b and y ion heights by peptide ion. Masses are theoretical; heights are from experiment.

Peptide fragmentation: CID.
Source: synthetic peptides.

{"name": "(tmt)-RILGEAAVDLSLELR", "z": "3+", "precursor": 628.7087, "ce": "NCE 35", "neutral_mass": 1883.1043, "m_z": [288.203, 335.234, 386.271, 399.755, 417.246, 435.274, 470.793, 499.355, 520.327, 530.330, 577.840, 608.333, 612.439, 617.362, 634.382, 669.461, 677.898, 730.446, 734.440, 798.503, 845.473, 855.504, 869.541, 940.578, 944.541, 1015.578, 1039.646, 1086.615, 1154.673], "RelativeIntensity": [29.0, 2.0, 9.0, 23.0, 3.0, 11.0, 31.0, 1.0, 27.0, 8.0, 100.0, 3.0, 3.0, 20.0, 6.0, 10.0, 14.0, 39.0, 6.0, 43.0, 34.0, 8.0, 4.0, 11.0, 10.0, 4.0, 2.0, 5.0, 3.0], "ann": ["y2", "b4++", "b1", "b5++", "y3", "b6++", "b7++", "b2", "b8++", "y4", "b9++", "y11++", "b3", "y5", "b10++", "b4", "b11++", "y6", "b12++", "b5", "y7", "b14++", "b6", "b7", "y8", "y9", "b8", "y10", "b9"]}

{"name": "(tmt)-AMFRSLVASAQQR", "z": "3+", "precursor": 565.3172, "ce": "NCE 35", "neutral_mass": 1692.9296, "m_z": [175.119, 301.207, 303.178, 330.675, 368.212, 380.209, 411.728, 431.236, 432.248, 436.751, 468.270, 480.267, 502.273, 517.805, 553.323, 558.318, 579.316, 589.305, 596.839, 631.852, 632.358, 660.342, 696.387, 697.372, 759.411, 760.416, 872.495, 959.527], "RelativeIntensity": [11.1, 8.3, 2.8, 8.3, 63.9, 5.6, 16.7, 8.3, 13.9, 2.8, 44.4, 2.8, 13.9, 36.1, 41.7, 13.9, 13.9, 33.3, 38.9, 5.6, 44.4, 80.6, 88.9, 36.1, 41.7, 100.0, 16.7, 30.6], "ann": ["y1", "b1", "y2", "y6++", "b4++", "y7++", "b5++", "y3", "b2", "y8++", "b6++", "y9++", "y4", "b7++", "b8++", "y10++", "b3", "y5", "b9++", "y11++", "b10++", "y6", "b11++", "y12++", "y7", "b12++", "y8", "y9"]}

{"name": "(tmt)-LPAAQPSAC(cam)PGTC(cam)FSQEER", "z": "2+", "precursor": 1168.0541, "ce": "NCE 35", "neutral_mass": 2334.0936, "m_z": [343.254, 440.307, 511.344, 582.381, 605.761, 648.295, 685.777, 710.440, 764.811, 795.363, 807.493, 813.338, 877.367, 894.525, 912.886, 955.394, 965.562, 996.931, 1056.442, 1113.463, 1125.592, 1210.516, 1279.667, 1370.546, 1380.714, 1441.583, 1528.615, 1540.745, 1625.668, 1687.813, 1753.727, 1824.764, 1895.801, 1902.904, 1992.854], "RelativeIntensity": [11.0, 2.0, 9.0, 16.0, 2.0, 4.0, 2.0, 42.0, 1.0, 5.0, 1.0, 7.0, 1.0, 4.0, 1.0, 55.0, 9.0, 16.0, 3.0, 5.0, 20.0, 57.0, 2.0, 21.0, 7.0, 8.0, 8.0, 2.0, 100.0, 2.0, 6.0, 7.0, 2.0, 1.0, 52.0], "ann": ["b1", "b2", "b3", "b4", "y10++", "y5", "y11++", "b5", "y13++", "y6", "b6", "y14++", "y15++", "b7", "y16++", "y7", "b8", "y18++", "y8", "y9", "b9", "y10", "b11", "y11", "b12", "y12", "y13", "b13", "y14", "b14", "y15", "y16", "y17", "b16", "y18"]}

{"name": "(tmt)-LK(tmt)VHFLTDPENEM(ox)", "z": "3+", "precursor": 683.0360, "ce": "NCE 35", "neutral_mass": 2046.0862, "m_z": [295.096, 409.139, 468.823, 542.358, 598.900, 635.234, 649.423, 706.937, 750.261, 755.463, 819.985, 851.309, 877.006, 941.527, 1412.867], "RelativeIntensity": [2.0, 4.0, 4.0, 5.0, 7.0, 28.0, 13.0, 100.0, 2.0, 1.0, 30.0, 1.0, 57.0, 78.0, 2.0], "ann": ["y2", "y3", "b4++", "b5++", "b6++", "y5", "b7++", "b8++", "y6", "b9++", "b10++", "y7", "b11++", "b12++", "b8"]}

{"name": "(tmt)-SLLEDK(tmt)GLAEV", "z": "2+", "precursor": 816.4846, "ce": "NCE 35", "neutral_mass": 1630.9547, "m_z": [317.202, 430.286, 431.250, 543.370, 572.853, 601.363, 657.905, 658.387, 672.413, 693.424, 757.945, 787.440, 845.529, 960.556, 1089.599, 1144.698, 1201.719, 1202.683, 1315.767, 1385.840], "RelativeIntensity": [6.0, 9.0, 1.0, 9.0, 14.0, 19.0, 37.0, 15.0, 13.0, 60.0, 100.0, 59.0, 49.0, 12.0, 9.0, 1.0, 1.0, 8.0, 5.0, 1.0], "ann": ["b1", "b2", "y4", "b3", "b6++", "b7++", "b8++", "y10++", "b4", "b9++", "b10++", "b5", "y6", "y7", "y8", "b6", "b7", "y9", "y10", "b9"]}

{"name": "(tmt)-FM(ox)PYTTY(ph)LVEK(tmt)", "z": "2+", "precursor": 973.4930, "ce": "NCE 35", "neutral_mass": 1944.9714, "m_z": [376.276, 377.239, 505.318, 524.274, 604.387, 711.860, 717.471, 784.390, 785.377, 885.438, 960.500, 986.485, 1061.548, 1162.596, 1229.515, 1325.659, 1342.599, 1422.712, 1441.668, 1569.747, 1570.710], "RelativeIntensity": [32.0, 33.0, 22.0, 58.0, 11.0, 3.0, 8.0, 12.0, 7.0, 5.0, 6.0, 1.0, 12.0, 22.0, 3.0, 11.0, 9.0, 100.0, 8.0, 9.0, 22.0], "ann": ["y1", "b1", "y2", "b2", "y3", "y9++", "y4", "b4", "y10++", "b5", "y5", "b6", "y6", "y7", "b7", "y8", "b8", "y9", "b9", "y10", "b10"]}

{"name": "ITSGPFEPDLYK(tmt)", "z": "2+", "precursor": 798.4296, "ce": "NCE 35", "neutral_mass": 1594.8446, "m_z": [359.193, 376.276, 456.245, 539.339, 603.314, 619.337, 647.848, 652.423, 691.364, 732.356, 741.888, 767.450, 829.409, 864.503, 944.436, 993.545, 1057.520, 1140.614, 1220.583, 1237.667, 1294.688, 1381.720], "RelativeIntensity": [3.0, 16.0, 1.0, 12.0, 4.0, 19.0, 16.0, 7.0, 28.0, 31.0, 9.0, 16.0, 2.0, 100.0, 3.0, 10.0, 4.0, 3.0, 7.0, 6.0, 1.0, 2.0], "ann": ["b4", "y1", "b5", "y2", "b6", "y8++", "y9++", "y3", "y10++", "b7", "y11++", "y4", "b8", "y5", "b9", "y6", "b10", "y7", "b11", "y8", "y9", "y10"]}

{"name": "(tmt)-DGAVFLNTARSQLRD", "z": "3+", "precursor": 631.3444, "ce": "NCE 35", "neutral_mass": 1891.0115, "m_z": [345.197, 402.219, 403.230, 423.233, 473.256, 473.757, 531.289, 572.324, 587.320, 618.321, 637.856, 660.855, 681.372, 710.389, 719.393, 745.402, 774.422, 801.944, 832.477, 946.506], "RelativeIntensity": [7.0, 1.8, 3.5, 1.8, 15.8, 3.5, 3.5, 38.6, 100.0, 12.3, 5.3, 1.8, 3.5, 5.3, 42.1, 26.3, 52.6, 22.8, 22.8, 5.3], "ann": ["b1", "b2", "y3", "y7++", "b3", "y8++", "y4", "b4", "y10++", "y5", "b10++", "y11++", "b11++", "y12++", "b5", "b12++", "y6", "b13++", "b6", "y8"]}

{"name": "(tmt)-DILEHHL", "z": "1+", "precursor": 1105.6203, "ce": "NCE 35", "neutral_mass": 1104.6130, "m_z": [345.197, 406.220, 458.281, 535.262, 571.365, 648.346, 700.408, 761.430, 837.467, 974.526], "RelativeIntensity": [8.0, 4.0, 12.0, 2.0, 22.0, 7.0, 89.0, 28.0, 100.0, 93.0], "ann": ["b1", "y3", "b2", "y4", "b3", "y5", "b4", "y6", "b5", "b6"]}

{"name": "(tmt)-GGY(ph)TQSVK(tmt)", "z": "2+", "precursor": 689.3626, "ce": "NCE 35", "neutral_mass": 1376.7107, "m_z": [287.192, 344.213, 345.721, 376.276, 396.245, 475.344, 517.760, 546.270, 562.376, 587.243, 791.482, 816.349, 903.381, 1002.450, 1034.512, 1091.534], "RelativeIntensity": [8.0, 7.0, 1.0, 100.0, 2.0, 30.0, 7.0, 6.0, 29.0, 16.0, 12.0, 22.0, 7.0, 23.0, 6.0, 8.0], "ann": ["b1", "b2", "y4++", "y1", "y5++", "y2", "y6++", "y7++", "y3", "b3", "y5", "b5", "b6", "b7", "y6", "y7"]}

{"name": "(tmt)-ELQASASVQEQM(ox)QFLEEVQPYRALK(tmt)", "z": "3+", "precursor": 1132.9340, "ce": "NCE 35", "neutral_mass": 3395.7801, "m_z": [376.276, 600.355, 602.374, 671.393, 758.425, 829.462, 916.494, 976.614, 999.040, 1015.562, 1104.673, 1191.620, 1272.663, 1284.670, 1332.784, 1363.705, 1400.722, 1454.721], "RelativeIntensity": [66.7, 66.7, 33.3, 33.3, 33.3, 66.7, 33.3, 100.0, 33.3, 33.3, 66.7, 33.3, 33.3, 33.3, 33.3, 66.7, 33.3, 33.3], "ann": ["y1", "b3", "y8++", "b4", "b5", "b6", "b7", "y6", "y14++", "b8", "y7", "y17++", "b10", "y19++", "y9", "y21++", "b11", "b23++"]}

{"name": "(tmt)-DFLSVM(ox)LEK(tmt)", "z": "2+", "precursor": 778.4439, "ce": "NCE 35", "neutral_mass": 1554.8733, "m_z": [345.197, 376.276, 492.266, 505.318, 532.815, 605.350, 606.349, 618.402, 692.382, 765.438, 791.450, 864.506, 938.485, 951.538, 1051.570, 1064.622, 1180.612, 1211.691], "RelativeIntensity": [55.0, 70.0, 53.0, 40.0, 2.0, 100.0, 11.0, 40.0, 61.0, 39.0, 41.0, 29.0, 26.0, 81.0, 23.0, 32.0, 50.0, 48.0], "ann": ["b1", "y1", "b2", "y2", "y7++", "b3", "y8++", "y3", "b4", "y4", "b5", "y5", "b6", "y6", "b7", "y7", "b8", "y8"]}